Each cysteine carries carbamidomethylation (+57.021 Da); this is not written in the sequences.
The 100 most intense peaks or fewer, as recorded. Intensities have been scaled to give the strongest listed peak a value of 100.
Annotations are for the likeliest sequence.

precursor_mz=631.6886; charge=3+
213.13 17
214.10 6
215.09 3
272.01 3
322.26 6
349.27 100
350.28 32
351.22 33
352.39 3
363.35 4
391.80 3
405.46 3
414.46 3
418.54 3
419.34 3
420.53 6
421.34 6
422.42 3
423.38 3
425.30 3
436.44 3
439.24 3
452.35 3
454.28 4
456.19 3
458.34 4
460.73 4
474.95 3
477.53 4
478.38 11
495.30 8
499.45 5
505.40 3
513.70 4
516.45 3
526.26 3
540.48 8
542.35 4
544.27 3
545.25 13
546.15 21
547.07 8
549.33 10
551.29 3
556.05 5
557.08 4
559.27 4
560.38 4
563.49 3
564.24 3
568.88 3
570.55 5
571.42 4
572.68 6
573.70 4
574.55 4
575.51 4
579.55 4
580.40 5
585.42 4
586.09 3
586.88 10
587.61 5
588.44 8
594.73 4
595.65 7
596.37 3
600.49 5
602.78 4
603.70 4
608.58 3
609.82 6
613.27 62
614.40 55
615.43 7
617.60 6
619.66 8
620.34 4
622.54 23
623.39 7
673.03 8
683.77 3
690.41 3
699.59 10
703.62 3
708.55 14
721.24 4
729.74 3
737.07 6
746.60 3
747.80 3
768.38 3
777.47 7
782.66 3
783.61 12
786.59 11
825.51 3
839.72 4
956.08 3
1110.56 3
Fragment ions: 322.26: y_2 | 421.34: y_3 | 478.38: y_4 | 549.33: y_5 | 708.55: b_13^2 | 786.59: b_15^2 | 699.59: b_13-H2O^2 | 783.61: y_7 or b_7
Peptide matches: {"KLDPDTLLTLFSAGVFR": 0.95}
PTMs: none
Precursor error: +1.7 ppm
Share of listed intensity explained: 10%
Taxon: Trypanosoma brucei
Observed mass: 1892.044 Da
Residues whose order the peaks leave open: K1-S12, F16-R17

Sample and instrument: Taxonomy: Trypanosoma brucei. Proteins were subjected to digestion with trypsin. Instrument: LTQ Orbitrap, CID. Expect fragment mass errors of up to 0.5 m/z.